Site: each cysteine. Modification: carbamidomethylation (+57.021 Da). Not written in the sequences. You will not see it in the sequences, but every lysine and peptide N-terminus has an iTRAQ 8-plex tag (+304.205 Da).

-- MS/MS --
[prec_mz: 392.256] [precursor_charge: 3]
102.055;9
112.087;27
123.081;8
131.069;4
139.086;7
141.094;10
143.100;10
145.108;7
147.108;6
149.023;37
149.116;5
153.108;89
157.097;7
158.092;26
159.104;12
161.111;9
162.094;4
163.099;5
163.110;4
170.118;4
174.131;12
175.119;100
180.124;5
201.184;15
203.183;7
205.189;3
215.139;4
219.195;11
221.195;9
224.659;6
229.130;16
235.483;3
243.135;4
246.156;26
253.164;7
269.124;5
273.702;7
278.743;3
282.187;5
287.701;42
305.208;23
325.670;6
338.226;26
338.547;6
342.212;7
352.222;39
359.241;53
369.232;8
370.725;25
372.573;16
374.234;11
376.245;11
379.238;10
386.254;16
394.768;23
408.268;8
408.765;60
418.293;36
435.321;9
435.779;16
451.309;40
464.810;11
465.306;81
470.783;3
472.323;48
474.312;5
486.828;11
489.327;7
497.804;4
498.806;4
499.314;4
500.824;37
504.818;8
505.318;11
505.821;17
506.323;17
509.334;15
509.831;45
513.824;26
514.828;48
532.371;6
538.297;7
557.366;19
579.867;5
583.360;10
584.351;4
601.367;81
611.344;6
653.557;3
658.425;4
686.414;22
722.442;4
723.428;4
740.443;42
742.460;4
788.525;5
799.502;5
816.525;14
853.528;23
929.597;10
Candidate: IRELLAR
Certainty: 0.99
Molecular formula: C45[13C]7H95N16[15N]O13 | Monoisotopic mass: 1173.7500 Da | Matched intensity: 51% | Bond coverage: 6 of 6 | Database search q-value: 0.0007 | Neutral mass: 1173.746 Da
Marked peaks: 175.119 [y1]; 246.156 [y2]; 359.241 [y3]; 180.124 [y3²⁺]; 472.323 [y4]; 601.367 [y5]; 379.238 [y6²⁺]; 418.293 [b1]; 287.701 [b2²⁺]; 352.222 [b3²⁺]; 816.525 [b4]; 408.765 [b4²⁺]; 929.597 [b5]; 465.306 [b5²⁺]; 500.824 [b6²⁺]; 158.092 [y1-NH3]; 229.130 [y2-NH3]; 342.212 [y3-NH3]; 583.360 [y5-H2O]; 740.443 [y6-NH3]; 370.725 [y6-NH3²⁺]; 557.366 [b2-NH3]; 686.414 [b3-NH3]; 799.502 [b4-NH3]; 788.525 [a4]; 386.254 [precursor-H2O³⁺]; 215.139 [int EL-CO]; 243.135 [int EL]; 102.055 [imm(E)]; 112.087 [imm(R-NH3)]

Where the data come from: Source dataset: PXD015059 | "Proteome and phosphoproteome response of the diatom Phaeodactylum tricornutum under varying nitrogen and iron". Sampled organism(s): Phaeodactylum tricornutum. Recorded for this sample: material: cells. Protease used: trypsin. Analysis was carried out on LTQ Orbitrap Velos.